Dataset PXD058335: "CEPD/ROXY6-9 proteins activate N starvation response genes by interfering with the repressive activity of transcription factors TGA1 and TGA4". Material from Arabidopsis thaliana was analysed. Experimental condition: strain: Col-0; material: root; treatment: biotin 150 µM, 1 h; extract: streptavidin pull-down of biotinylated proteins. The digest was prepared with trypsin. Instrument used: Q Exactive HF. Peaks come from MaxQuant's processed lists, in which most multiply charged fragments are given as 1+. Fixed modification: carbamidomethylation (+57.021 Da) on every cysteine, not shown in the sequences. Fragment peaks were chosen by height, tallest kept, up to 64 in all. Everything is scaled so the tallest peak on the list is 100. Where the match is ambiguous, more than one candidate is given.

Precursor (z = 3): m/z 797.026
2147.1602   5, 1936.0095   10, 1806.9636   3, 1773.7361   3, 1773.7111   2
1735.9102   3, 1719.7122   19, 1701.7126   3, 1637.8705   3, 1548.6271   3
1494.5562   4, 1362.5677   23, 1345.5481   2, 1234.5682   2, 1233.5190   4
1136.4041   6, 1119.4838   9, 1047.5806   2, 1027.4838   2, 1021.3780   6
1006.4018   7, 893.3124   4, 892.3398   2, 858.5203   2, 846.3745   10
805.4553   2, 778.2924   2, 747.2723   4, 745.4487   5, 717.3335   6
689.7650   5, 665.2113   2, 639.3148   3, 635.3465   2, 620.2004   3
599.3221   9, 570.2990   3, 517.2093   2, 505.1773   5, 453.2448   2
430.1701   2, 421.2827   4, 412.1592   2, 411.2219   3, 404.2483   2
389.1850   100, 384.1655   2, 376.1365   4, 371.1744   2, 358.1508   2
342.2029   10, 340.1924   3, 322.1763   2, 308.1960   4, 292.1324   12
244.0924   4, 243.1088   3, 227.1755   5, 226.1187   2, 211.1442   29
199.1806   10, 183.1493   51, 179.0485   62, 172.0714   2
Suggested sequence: IIDPMM[Oxidation]ECLNEWNGAPIPIC
Assignment confidence: fairly confident, 90%
Next best: IIDPM[Oxidation]MECLNEWNGAPIPIC (doubtful, 5%)
Calculated mass: 2388.0622 Da; Matched intensity: 82%; Backbone bonds with an ion: 14 of 19; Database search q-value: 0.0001; Observed mass: 2388.056 Da; Stretches of unproven order: P4-M5, W12-G14, P16-I17
Fragment ions under the best match: 179.0485 (y1) | 292.1324 (y2) | 389.1850 (y3) | 599.3221 (y5) | 227.1755 (b2) | 342.2029 (b3) | 570.2990 (b5) | 717.3335 (b6) | 846.3745 (b7) | 1006.4018 (b8) | 1119.4838 (b9) | 1233.5190 (b10) | 1362.5677 (b11) | 1719.7122 (b14) | 371.1744 (y3-H2O) | 1345.5481 (b11-NH3) | 1701.7126 (b14-H2O) | 1773.7361 (b15-NH3) | 199.1806 (a2) | 172.0714 (int. NG) | 183.1493 (int. PI-CO) | 211.1442 (int. PI) | 226.1187 (int. GAP) | 243.1088 (int. NGA) | 244.0924 (int. NE) | 308.1960 (int. PIP) | 358.1508 (int. WNG) | 376.1365 (int. PMM[Oxidation]) | 412.1592 (int. NEW-H2O) | 421.2827 (int. PIPI) | 430.1701 (int. NEW) | 505.1773 (int. PMM[Oxidation]E) | 517.2093 (int. ECLN) | 665.2113 (int. PMM[Oxidation]EC) | 778.2924 (int. PMM[Oxidation]ECL)